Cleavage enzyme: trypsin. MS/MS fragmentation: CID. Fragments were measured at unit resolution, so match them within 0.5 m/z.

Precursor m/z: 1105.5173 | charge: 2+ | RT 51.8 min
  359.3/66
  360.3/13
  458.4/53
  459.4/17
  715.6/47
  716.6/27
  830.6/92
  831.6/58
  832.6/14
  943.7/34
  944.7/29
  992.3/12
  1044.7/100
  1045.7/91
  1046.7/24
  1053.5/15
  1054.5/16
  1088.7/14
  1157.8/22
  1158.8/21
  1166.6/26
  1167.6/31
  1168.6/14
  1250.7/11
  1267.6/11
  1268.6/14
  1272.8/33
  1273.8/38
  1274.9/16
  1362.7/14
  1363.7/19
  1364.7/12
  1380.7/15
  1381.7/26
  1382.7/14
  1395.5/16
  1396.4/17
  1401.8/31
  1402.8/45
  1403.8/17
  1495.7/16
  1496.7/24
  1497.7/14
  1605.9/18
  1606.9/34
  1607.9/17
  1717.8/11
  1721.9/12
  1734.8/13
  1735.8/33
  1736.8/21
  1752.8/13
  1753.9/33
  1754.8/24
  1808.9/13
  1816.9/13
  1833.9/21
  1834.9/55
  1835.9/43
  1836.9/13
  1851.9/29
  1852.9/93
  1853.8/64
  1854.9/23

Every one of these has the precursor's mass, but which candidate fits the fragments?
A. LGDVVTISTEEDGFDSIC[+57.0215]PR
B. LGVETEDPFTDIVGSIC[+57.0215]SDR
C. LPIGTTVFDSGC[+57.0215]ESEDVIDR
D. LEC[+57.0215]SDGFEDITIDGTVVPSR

D, that is, LEC[+57.0215]SDGFEDITIDGTVVPSR. The counts of b and y ions that match are 0 for A, 1 for B, 4 for C and 17 for D.

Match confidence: 0.99
Ion assignments: y3 359.3 | y3 iso1 360.3 | y4 458.4 | y4 iso1 459.4 | y7 715.6 | y7 iso1 716.6 | y8 830.6 | y8 iso1 831.6 | y9 943.7 | y10 1044.7 | b9 1053.5 | y11 1157.8 | b10 1166.6 | b11 1267.6 | y12 1272.8 | b12-H2O 1362.7 | b12 1380.7 | y13 1401.8 | b13 1495.7 | y15 1605.9 | b16 1752.8 | b17-H2O 1833.9 | b17 1851.9